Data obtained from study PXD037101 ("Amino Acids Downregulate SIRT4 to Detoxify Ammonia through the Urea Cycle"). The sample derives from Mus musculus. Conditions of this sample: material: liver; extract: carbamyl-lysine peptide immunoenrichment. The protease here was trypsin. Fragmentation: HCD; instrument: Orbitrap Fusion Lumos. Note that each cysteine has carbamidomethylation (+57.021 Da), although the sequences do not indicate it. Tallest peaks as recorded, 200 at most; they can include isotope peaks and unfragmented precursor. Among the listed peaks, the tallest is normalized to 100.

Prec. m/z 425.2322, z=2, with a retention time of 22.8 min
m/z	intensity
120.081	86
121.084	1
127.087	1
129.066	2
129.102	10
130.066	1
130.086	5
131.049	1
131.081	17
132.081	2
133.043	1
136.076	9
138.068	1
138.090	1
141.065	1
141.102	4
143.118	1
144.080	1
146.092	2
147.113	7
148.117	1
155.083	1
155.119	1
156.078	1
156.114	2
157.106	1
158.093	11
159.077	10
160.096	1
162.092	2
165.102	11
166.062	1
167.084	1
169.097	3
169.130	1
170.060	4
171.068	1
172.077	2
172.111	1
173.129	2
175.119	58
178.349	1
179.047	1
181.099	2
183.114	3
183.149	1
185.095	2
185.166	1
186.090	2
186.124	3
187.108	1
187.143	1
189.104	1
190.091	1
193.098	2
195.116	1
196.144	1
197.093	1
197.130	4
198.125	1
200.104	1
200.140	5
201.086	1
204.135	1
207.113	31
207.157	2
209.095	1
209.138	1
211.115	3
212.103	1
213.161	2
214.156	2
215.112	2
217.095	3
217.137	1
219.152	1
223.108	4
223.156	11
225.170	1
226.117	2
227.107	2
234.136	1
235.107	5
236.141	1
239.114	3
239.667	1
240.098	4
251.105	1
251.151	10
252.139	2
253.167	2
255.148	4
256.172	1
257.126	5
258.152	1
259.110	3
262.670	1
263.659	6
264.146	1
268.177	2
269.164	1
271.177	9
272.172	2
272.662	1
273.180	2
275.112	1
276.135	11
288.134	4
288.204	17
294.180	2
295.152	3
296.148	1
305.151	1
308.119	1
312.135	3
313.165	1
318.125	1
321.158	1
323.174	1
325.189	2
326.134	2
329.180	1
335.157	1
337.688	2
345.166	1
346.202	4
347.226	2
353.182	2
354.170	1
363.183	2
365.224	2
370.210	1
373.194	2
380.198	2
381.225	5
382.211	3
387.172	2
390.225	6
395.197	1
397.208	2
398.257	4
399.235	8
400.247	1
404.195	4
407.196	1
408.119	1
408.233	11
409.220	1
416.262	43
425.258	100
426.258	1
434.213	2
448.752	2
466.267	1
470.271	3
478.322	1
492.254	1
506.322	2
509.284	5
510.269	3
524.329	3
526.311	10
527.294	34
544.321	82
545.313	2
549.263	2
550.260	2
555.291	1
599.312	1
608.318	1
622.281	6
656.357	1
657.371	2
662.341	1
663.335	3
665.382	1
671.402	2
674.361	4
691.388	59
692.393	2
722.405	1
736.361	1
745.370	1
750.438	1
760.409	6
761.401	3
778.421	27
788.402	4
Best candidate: ASFQQLR
Confidence: 99%
Modified residues: none | Theoretical neutral mass: 848.4505 Da | Mass error: -0.7 ppm | Explained intensity: 56% | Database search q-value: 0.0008 | Taxon: Mus musculus | Observed mass: 848.450 Da | Order not fixed by the main ion series: none
Ions assigned: Imm-F at 120.08; Imm-F isotope at 121.08; a2 at 131.08; b2-H2O at 141.07; y1-NH3 at 158.09; b2 at 159.08; y1 at 175.12; SF-CO internal at 207.11; SF-H2O internal at 217.10; SF internal at 235.11; QQ internal at 257.13; y2-NH3 at 271.18; y4²⁺ at 272.66; FQ internal at 276.14; b3-H2O at 288.13; y2 at 288.20; y5-NH3²⁺ at 337.69; y5²⁺ at 346.20; QQL internal at 370.21; y3-NH3 at 399.24; FQQ internal at 404.20; y3 at 416.26; y4-H2O at 526.31; y4-NH3 at 527.29; y4 at 544.32; y5-NH3 at 674.36; y5 at 691.39; y5 isotope at 692.39; y6-H2O at 760.41; y6-NH3 at 761.40; y6 at 778.42